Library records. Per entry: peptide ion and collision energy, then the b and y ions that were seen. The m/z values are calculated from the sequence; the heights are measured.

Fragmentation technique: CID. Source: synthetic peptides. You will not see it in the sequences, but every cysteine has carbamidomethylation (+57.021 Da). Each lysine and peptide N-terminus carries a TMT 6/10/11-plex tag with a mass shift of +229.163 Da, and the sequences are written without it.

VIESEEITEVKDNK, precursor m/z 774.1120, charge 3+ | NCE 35
329.239 <11>[b1+] 376.276 <11>[y1+] 442.323 <7>[b2+] 481.805 <4>[y4++] 490.319 <38>[y2+]
531.340 <20>[y5++] 571.365 <12>[b3+] 595.861 <7>[y6++] 605.346 <10>[y3+] 646.385 <15>[y7++]
658.397 <5>[b4+] 702.927 <20>[y8++] 767.448 <4>[y9++] 787.440 <9>[b5+] 831.969 <6>[y10++]
858.495 <15>[b11++] 875.485 <24>[y11++] 916.482 <100>[b6+] 940.007 <16>[y12++] 962.604 <13>[y4+]
973.030 <9>[b13++] 996.549 <51>[y13++] 1029.567 <7>[b7+] 1061.672 <5>[y5+] 1130.614 <2>[b8+]
1190.714 <2>[y6+] 1259.657 <6>[b9+] 1291.762 <4>[y7+] 1358.725 <3>[b10+]

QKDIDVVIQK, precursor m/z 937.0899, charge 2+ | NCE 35
376.276 <54>[y1+] 504.334 <33>[y2+] 529.816 <8>[b5++] 579.850 <21>[y8++] 617.418 <31>[y3+]
628.884 <8>[b7++] 685.426 <2>[b8++] 715.487 <12>[b2+] 716.487 <30>[y4+] 749.456 <33>[b9++]
758.479 <27>[y9++] 815.555 <94>[y5+] 830.514 <82>[b3+] 930.582 <10>[y6+] 943.598 <9>[b4+]
1043.666 <71>[y7+] 1058.625 <100>[b5+] 1157.693 <27>[b6+] 1158.693 <33>[y8+] 1256.761 <43>[b7+]
1369.846 <40>[b8+] 1497.904 <30>[b9+] 1515.951 <23>[y9+]

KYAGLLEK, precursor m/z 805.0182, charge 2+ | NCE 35
376.276 <88>[y1+] 439.779 <2>[b4++] 496.321 <9>[b5++] 505.318 <44>[y2+] 552.863 <9>[b6++]
587.428 <100>[b1+] 617.384 <18>[b7++] 618.402 <54>[y3+] 731.486 <13>[y4+] 750.491 <43>[b2+]
788.508 <58>[y5+] 821.529 <35>[b3+] 859.545 <41>[y6+] 878.550 <18>[b4+] 991.634 <40>[b5+]
1022.608 <99>[y7+] 1104.718 <44>[b6+] 1233.761 <99>[b7+]

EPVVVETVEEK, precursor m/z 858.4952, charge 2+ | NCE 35
359.213 <64>[b1+] 376.276 <21>[y1+] 456.266 <7>[b2+] 505.318 <24>[y2+] 531.798 <1>[y7++]
555.334 <22>[b3+] 630.866 <1>[y9++] 634.361 <25>[y3+] 654.402 <34>[b4+] 679.392 <7>[y10++]
733.429 <15>[y4+] 753.471 <27>[b5+] 834.477 <34>[y5+] 882.513 <19>[b6+] 963.520 <31>[y6+]
983.561 <10>[b7+] 1062.588 <40>[y7+] 1082.630 <7>[b8+] 1161.656 <23>[y8+] 1211.672 <18>[b9+]
1260.725 <4>[y9+] 1340.715 <19>[b10+] 1357.778 <100>[y10+]

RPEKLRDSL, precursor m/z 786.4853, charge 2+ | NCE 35
386.271 <14>[b1+] 483.324 <2>[b2+] 541.858 <2>[b5++] 603.346 <2>[y5+] 612.367 <17>[b3+]
619.909 <27>[b6++] 677.422 <100>[b7++] 720.938 <16>[b8++] 960.604 <14>[y6+] 969.625 <1>[b4+]
1082.709 <1>[b5+] 1186.699 <24>[y8+]

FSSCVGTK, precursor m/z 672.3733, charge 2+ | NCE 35
376.276 <38>[y1+] 377.239 <52>[b1+] 397.226 <2>[y5++] 464.271 <30>[b2+] 477.323 <20>[y2+]
484.258 <2>[y7++] 534.345 <87>[y3+] 551.303 <23>[b3+] 633.413 <42>[y4+] 711.333 <47>[b4+]
793.444 <34>[y5+] 810.402 <45>[b5+] 867.423 <18>[b6+] 880.476 <34>[y6+] 967.508 <100>[y7+]
968.471 <55>[b7+]

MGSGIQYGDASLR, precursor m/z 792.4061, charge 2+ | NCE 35
288.203 <1>[y2+] 361.211 <10>[b1+] 375.235 <2>[y3+] 418.232 <5>[b2+] 446.272 <90>[y4+]
505.264 <7>[b3+] 561.299 <3>[y5+] 562.286 <13>[b4+] 618.321 <7>[y6+] 675.370 <22>[b5+]
781.384 <7>[y7+] 803.428 <25>[b6+] 909.442 <11>[y8+] 966.492 <14>[b7+] 1022.527 <4>[y9+]
1023.513 <6>[b8+] 1079.548 <11>[y10+] 1138.540 <100>[b9+] 1166.580 <6>[y11+] 1209.577 <8>[b10+]
1223.601 <26>[y12+] 1296.609 <7>[b11+] 1409.693 <9>[b12+]

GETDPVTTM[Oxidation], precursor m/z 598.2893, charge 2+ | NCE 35
267.101 <25>[y2+] 368.149 <50>[y3+] 467.217 <6>[y4+] 517.282 <4>[b3+] 564.270 <20>[y5+]
632.309 <23>[b4+] 828.430 <100>[b6+] 929.478 <52>[b7+] 1030.525 <47>[b8+]

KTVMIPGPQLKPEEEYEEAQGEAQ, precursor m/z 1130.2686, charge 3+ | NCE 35
394.276 <2>[b3++] 459.796 <8>[b4++] 516.338 <20>[b5++] 532.236 <2>[y5+] 564.864 <1>[b6++]
587.428 <4>[b1+] 593.375 <3>[b7++] 603.273 <2>[y6+] 688.476 <2>[b2+] 705.931 <4>[b9++]
732.316 <1>[y7+] 762.473 <6>[b10++] 787.544 <4>[b3+] 861.358 <1>[y8+] 918.585 <19>[b4+]
933.434 <1>[y14++] 941.102 <100>[b11++] 989.628 <2>[b12++] 989.976 <7>[y15++] 1024.422 <1>[y9+]
1031.669 <64>[b5+] 1054.149 <12>[b13++] 1102.531 <2>[y17++] 1118.671 <7>[b14++] 1179.569 <27>[y19++]
1183.192 <21>[b15++] 1185.743 <6>[b7+] 1236.111 <1>[y20++] 1264.724 <23>[b16++] 1329.245 <36>[b17++]
1393.766 <51>[b18++] 1410.854 <2>[b9+] 1429.285 <56>[b19++] 1493.314 <37>[b20++] 1508.602 <16>[y13+]
1521.825 <8>[b21++] 1523.938 <2>[b10+] 1586.346 <3>[b22++] 1621.865 <4>[b23++] 1865.860 <2>[y14+]
1881.196 <2>[b11+]

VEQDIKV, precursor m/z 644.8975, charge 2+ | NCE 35
329.239 <22>[b1+] 416.260 <1>[y5++] 458.281 <26>[b2+] 475.344 <21>[y2+] 586.340 <68>[b3+]
588.428 <98>[y3+] 701.367 <100>[b4+] 703.455 <24>[y4+] 814.451 <18>[b5+] 831.514 <22>[y5+]
960.556 <29>[y6+]

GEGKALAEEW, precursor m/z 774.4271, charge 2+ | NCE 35
287.192 <1>[b1+] 416.234 <11>[b2+] 451.279 <10>[b5++] 473.256 <1>[b3+] 507.821 <25>[b6++]
543.340 <26>[b7++] 607.861 <51>[b8++] 672.382 <100>[b9++] 718.341 <1>[y6+] 830.514 <3>[b4+]
901.551 <2>[b5+] 1014.635 <3>[b6+] 1075.599 <1>[y7+] 1085.672 <4>[b7+] 1132.620 <9>[y8+]
1214.714 <3>[b8+]

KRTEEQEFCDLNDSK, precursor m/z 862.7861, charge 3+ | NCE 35
376.276 <7>[y1+] 422.792 <1>[b3++] 463.308 <45>[y2+] 487.313 <4>[b4++] 551.835 <9>[b5++]
578.335 <5>[y3+] 587.428 <3>[b1+] 615.864 <4>[b6++] 680.385 <22>[b7++] 692.378 <8>[y4+]
742.848 <2>[y10++] 743.529 <3>[b2+] 753.919 <13>[b8++] 805.462 <39>[y5+] 807.369 <3>[y11++]
833.935 <6>[b9++] 844.577 <27>[b3+] 891.448 <98>[b10++] 920.489 <7>[y6+] 947.990 <11>[b11++]
973.620 <2>[b4+] 1000.465 <2>[y14++] 1005.012 <12>[b12++] 1062.525 <100>[b13++] 1080.519 <7>[y7+]
1102.662 <3>[b5+] 1106.041 <2>[b14++] 1227.588 <7>[y8+] 1356.630 <1>[y9+] 1359.763 <1>[b7+]
1484.689 <2>[y10+] 1613.731 <1>[y11+] 1781.889 <2>[b10+]

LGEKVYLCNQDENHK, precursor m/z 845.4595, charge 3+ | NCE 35
343.254 <16>[b1+] 376.276 <100>[y1+] 378.714 <5>[y4++] 400.276 <8>[b2+] 436.227 <5>[y5++]
443.792 <24>[b4++] 493.326 <35>[b5++] 500.256 <8>[y6++] 513.335 <38>[y2+] 529.318 <30>[b3+]
557.278 <19>[y7++] 574.858 <46>[b6++] 627.378 <35>[y3+] 631.400 <65>[b7++] 637.293 <24>[y8++]
693.835 <22>[y9++] 711.415 <35>[b8++] 756.420 <68>[y4+] 768.436 <73>[b9++] 775.367 <19>[y10++]
824.901 <51>[y11++] 832.466 <22>[b10++] 871.447 <32>[y5+] 886.576 <14>[b4+] 889.979 <86>[b11++]
954.500 <41>[b12++] 985.645 <22>[b5+] 999.506 <16>[y6+] 1003.530 <49>[y12++] 1011.522 <73>[b13++]
1068.051 <5>[y13++] 1080.051 <70>[b14++] 1096.562 <43>[y14++] 1113.549 <24>[y7+] 1148.708 <24>[b6+]
1261.792 <14>[b7+] 1273.579 <16>[y8+] 1386.663 <8>[y9+] 1421.823 <5>[b8+] 1535.866 <27>[b9+]
1549.727 <8>[y10+] 1778.951 <5>[b11+]